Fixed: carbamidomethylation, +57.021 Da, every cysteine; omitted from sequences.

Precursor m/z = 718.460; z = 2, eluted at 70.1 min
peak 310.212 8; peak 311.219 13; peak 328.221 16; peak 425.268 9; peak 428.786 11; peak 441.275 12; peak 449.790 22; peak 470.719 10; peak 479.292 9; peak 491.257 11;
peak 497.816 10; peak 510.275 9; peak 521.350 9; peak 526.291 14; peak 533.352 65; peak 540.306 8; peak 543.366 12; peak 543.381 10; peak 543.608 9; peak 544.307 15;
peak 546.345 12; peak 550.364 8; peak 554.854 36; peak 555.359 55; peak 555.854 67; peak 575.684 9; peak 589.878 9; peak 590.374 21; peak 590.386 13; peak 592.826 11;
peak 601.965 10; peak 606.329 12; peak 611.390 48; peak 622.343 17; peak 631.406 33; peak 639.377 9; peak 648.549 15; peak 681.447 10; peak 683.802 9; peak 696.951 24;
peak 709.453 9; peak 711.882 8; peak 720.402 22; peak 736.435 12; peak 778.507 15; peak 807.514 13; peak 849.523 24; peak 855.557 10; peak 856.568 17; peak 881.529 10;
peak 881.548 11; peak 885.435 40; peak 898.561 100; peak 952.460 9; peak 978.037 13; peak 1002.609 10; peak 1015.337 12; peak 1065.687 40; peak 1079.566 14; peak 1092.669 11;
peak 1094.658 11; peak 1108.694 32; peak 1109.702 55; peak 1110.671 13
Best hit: LTLPLPK(carb)SGLLLK
How sure: 40%
Lower-ranked matches: other 60%
Marked peaks: y5 = 543.381, y8 = 898.561, y8(2+) = 449.790, y10 = 1108.694, y10(2+) = 554.854, y11(2+) = 611.390, b3 = 328.221, b4 = 425.268, y8-17 = 881.548, y8-17(2+) = 441.275, y9-17(2+) = 497.816, y10-17(2+) = 546.345, b3-18 = 310.212, prec-18(2+) = 709.453, int PLPK(carb) = 479.292, int PK(carb)SGL = 526.291, int PK(carb)SGLL = 639.377

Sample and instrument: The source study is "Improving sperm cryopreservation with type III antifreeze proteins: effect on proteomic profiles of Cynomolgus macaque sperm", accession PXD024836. Experimental condition: organism: Macaca fascicularis; material: sperm. The protease here was trypsin. Data acquired on timsTOF Pro.